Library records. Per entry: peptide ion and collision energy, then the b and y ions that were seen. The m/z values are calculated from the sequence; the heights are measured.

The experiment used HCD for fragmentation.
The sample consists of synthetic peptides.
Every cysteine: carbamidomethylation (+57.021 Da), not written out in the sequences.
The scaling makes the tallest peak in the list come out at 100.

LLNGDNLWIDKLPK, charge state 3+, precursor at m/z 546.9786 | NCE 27
[227.175, 15] b2
[244.166, 13] y2
[341.218, 1] b3
[357.250, 2] y3
[450.271, 1] y7^2
[485.345, 3] y4
[563.835, 4] y9^2
[600.372, 4] y5
[621.348, 2] y10^2
[627.310, 1] b6
[649.859, 13] y11^2
[706.880, 100] y12^2
[713.456, 8] y6
[740.394, 1] b7
[763.422, 25] y13^2
[899.535, 7] y7
[1012.619, 1] y8

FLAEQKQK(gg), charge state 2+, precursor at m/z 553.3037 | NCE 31
[261.156, 59] y1
[323.188, 1] y4^2
[332.197, 12] b3
[387.709, 1] y5^2
[389.214, 13] y2
[423.229, 5] b7^2
[461.239, 3] b4
[479.769, 6] y7^2
[517.309, 22] y3
[645.368, 18] y4
[717.393, 3] b6
[774.410, 22] y5
[845.448, 100] y6
[958.532, 7] y7

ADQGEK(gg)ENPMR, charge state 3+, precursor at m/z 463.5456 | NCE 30
[175.119, 18] y1
[187.071, 28] b2
[202.110, 18] y3^2
[259.131, 1] y4^2
[306.159, 10] y2
[315.130, 7] b3
[403.212, 100] y3
[444.721, 14] y6^2
[501.194, 2] b5
[509.243, 7] y7^2
[517.255, 36] y4
[537.753, 13] y8^2
[601.783, 2] y9^2
[646.298, 30] y5
[659.296, 5] y10^2
[743.332, 2] b6
[872.374, 4] b7
[888.436, 7] y6
[986.417, 1] b8
[1017.478, 2] y7
[1074.500, 7] y8

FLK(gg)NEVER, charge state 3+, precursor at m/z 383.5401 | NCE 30
[175.119, 49] y1
[202.119, 3] y3^2
[252.152, 3] b3^2
[261.160, 14] b2
[304.162, 100] y2
[403.230, 86] y3
[444.730, 9] y6^2
[501.272, 4] y7^2
[503.298, 10] b3
[532.273, 34] y4
[617.341, 2] b4
[646.315, 61] y5
[746.383, 4] b5
[888.453, 3] y6

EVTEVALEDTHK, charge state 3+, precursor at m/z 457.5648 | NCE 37
[147.113, 16] y1
[193.113, 6] y3^2
[229.118, 28] b2
[284.172, 77] y2
[330.166, 47] b3
[371.690, 18] y6^2
[385.219, 72] y3
[407.209, 14] y7^2
[456.743, 5] y8^2
[459.209, 15] b4
[500.246, 63] y4
[558.277, 3] b5
[629.289, 100] y5
[742.373, 85] y6
[813.410, 95] y7
[912.479, 35] y8
[1041.521, 3] y9

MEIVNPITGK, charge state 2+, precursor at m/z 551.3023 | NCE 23
[204.134, 5] y2
[261.090, 100] b2
[305.182, 9] y3
[374.174, 38] b3
[421.261, 11] y8^2
[473.243, 13] b4
[485.782, 3] y9^2
[515.319, 22] y5
[587.286, 6] b5
[629.362, 48] y6
[728.430, 63] y7
[797.423, 2] b7
[841.514, 97] y8
[898.470, 2] b8
[970.557, 23] y9